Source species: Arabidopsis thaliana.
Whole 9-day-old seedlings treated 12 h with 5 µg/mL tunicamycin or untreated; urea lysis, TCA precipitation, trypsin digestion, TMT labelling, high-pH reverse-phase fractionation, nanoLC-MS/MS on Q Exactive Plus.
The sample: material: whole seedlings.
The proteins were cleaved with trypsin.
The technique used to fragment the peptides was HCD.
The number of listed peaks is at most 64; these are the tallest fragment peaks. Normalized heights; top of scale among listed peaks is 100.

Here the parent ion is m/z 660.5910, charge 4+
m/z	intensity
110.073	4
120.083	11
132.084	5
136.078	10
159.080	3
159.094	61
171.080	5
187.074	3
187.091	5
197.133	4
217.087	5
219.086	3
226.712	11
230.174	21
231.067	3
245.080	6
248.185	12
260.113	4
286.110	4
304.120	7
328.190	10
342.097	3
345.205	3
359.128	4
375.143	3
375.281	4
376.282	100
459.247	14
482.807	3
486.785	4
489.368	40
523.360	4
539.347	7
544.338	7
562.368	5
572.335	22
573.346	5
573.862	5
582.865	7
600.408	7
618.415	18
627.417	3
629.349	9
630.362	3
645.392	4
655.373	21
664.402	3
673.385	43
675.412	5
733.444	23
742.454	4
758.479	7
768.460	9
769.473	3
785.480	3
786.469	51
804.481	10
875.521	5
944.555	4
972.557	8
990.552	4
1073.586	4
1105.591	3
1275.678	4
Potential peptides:
1. [+229.1629]-DNLTLWTSDMQDDAADEIK[+229.1629] | 99%
Chemical formula: C107[13C]8H181N25[15N]2O41S; Monoisotopic mass: 2638.2838 Da; Bonds covered: 15 of 18; Precursor neutral mass: 2638.335 Da
Marked peaks:
ion	m/z
y1	376.28
W immonium	159.09
b5	786.47
b4	673.39
y2	489.37
y4	733.44
b3	572.34
intact tag	230.17
b4-H2O	655.37
y3	618.42
b2	459.25
y5	804.48
b5-H2O	768.46
b6	972.56
y3-H2O	600.41
a5	758.48
a3	544.34
internal TSD	304.12
internal DE	245.08
internal DE-CO	217.09
b3 isotope	573.35
y6	875.52
a6	944.56
y7	990.55
internal QDD	359.13
internal MQ	260.11
internal TSD-H2O	286.11
b9	1275.68
a4	645.39
internal DA	187.07
b1	345.21
internal DMQ	375.14
b5-H2O isotope	769.47
internal DA-CO	159.08
y8	1105.59
internal DD	231.07